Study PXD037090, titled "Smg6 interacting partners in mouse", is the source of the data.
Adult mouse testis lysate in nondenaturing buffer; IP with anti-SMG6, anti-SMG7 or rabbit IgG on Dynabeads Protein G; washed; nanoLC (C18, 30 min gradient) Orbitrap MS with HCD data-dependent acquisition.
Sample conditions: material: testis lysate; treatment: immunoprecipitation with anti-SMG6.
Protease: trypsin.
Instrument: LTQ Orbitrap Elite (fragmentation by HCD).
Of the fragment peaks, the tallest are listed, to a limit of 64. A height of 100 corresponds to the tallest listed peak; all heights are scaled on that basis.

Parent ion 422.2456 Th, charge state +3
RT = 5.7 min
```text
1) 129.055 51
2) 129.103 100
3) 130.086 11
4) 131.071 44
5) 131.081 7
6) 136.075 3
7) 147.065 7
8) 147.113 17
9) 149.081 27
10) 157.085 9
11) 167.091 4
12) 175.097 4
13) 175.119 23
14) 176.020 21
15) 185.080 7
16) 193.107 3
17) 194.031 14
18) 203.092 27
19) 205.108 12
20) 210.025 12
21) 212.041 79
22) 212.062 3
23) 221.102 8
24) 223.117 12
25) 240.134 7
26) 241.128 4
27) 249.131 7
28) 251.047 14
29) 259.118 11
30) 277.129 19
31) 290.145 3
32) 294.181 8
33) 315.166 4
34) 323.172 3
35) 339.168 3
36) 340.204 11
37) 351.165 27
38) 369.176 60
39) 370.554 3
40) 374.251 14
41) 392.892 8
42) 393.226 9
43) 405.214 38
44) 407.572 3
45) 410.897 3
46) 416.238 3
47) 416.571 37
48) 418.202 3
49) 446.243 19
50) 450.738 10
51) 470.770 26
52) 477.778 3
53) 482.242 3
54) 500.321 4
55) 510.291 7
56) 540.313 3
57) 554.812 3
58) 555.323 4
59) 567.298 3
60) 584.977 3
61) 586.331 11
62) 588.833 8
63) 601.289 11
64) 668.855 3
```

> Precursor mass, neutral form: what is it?
1263.715 Da, which is the difference m/z − 1.00728 multiplied by 3.

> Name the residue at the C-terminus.
R = arginine.

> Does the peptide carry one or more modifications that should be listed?
Nope.

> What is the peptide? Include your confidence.
APRPTRPDKAR
How sure: good

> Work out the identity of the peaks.
- 175.119: y1
- 340.204: b6(2+)
- 374.251: y3
- 416.571: precursor-NH3(3+)
- 446.243: b8(2+)
- 470.770: y8(2+)
- 510.291: b9(2+)
- 586.331: y5
- 588.833: y10-NH3(2+)

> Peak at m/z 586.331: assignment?
m/z 586.331 corresponds to y5, i.e. the last 5 residues (PDKAR), charge 1+.

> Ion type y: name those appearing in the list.
y1, y3, y5 and y8.

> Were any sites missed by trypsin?
The count is 1, after K9.

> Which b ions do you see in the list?
b6, b8 and b9.